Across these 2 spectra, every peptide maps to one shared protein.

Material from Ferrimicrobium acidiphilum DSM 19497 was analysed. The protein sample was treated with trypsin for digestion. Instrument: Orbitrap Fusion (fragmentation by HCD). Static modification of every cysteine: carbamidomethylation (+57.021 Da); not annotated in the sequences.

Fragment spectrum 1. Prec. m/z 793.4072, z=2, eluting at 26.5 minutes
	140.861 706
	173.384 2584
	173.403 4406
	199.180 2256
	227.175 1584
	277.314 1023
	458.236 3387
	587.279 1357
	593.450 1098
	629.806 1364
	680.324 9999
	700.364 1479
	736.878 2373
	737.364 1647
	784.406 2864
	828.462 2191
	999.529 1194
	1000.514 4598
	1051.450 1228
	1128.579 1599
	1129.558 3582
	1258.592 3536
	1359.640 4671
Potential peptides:
1) LLTEQ[Deamidated]GDKLEGPER, probability 99%
Annotation: 199.180 a2, 227.175 b2, 458.236 y4, 587.279 y5, 629.806 y11^2, 680.324 y12^2, 700.364 y6, 784.406 prec-H2O^2, 828.462 y7, 999.529 b9, 1000.514 y9, 1128.579 b10, 1129.558 y10, 1258.592 y11, 1359.640 y12

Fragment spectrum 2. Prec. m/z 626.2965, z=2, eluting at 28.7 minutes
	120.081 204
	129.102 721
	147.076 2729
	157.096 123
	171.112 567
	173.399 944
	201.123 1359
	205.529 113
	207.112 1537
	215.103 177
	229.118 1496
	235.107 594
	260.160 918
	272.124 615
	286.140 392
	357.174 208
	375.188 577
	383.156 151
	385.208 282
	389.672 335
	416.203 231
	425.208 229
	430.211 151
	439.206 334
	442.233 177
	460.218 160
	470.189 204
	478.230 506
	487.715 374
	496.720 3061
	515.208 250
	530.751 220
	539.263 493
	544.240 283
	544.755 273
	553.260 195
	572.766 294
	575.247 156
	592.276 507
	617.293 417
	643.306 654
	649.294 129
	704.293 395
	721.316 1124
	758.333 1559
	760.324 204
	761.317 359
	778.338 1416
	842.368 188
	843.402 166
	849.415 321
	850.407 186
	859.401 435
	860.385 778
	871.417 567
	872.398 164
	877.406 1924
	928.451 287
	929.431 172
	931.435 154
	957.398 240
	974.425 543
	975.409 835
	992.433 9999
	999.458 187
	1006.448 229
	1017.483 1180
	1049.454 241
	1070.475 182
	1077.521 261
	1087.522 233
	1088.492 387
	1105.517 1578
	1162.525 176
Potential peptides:
1) SFKDNEGVDLGA, probability 99%
Annotation: 120.081 immonium F, 129.102 int. GV-CO, 147.076 y2, 157.096 int. GV, 171.112 int. LG, 201.123 int. DL-CO, 207.112 a2, 215.103 int. VD, 229.118 int. DL, 235.107 b2, 260.160 y3, 272.124 int. GVD, 286.140 int. EGV, 357.174 y4-H2O, 375.188 y4, 385.208 int. GVDL, 389.672 b7^2, 439.206 b8^2, 460.218 b4-H2O, 478.230 b4, 487.715 b9-H2O^2, 496.720 b9^2, 553.260 b10^2, 572.766 b11-H2O^2, 575.247 b5-NH3, 592.276 b5, 617.293 prec-H2O^2, 704.293 b6-NH3, 721.316 b6, 760.324 b7-H2O, 761.317 b7-NH3, 778.338 b7, 849.415 a8, 859.401 b8-H2O, 860.385 b8-NH3, 877.406 b8, 974.425 b9-H2O, 975.409 b9-NH3, 992.433 b9, 1017.483 y10, 1077.521 a10, 1088.492 b10-NH3, 1105.517 b10

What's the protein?
Chaperone protein DnaK (dnaK, A0A0D8FY77).

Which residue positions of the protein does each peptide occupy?
SFKDNEGVDLGA (215-226), LLTEQGDKLEGPER (521-534).

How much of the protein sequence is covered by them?
4% (26 of 618 residues).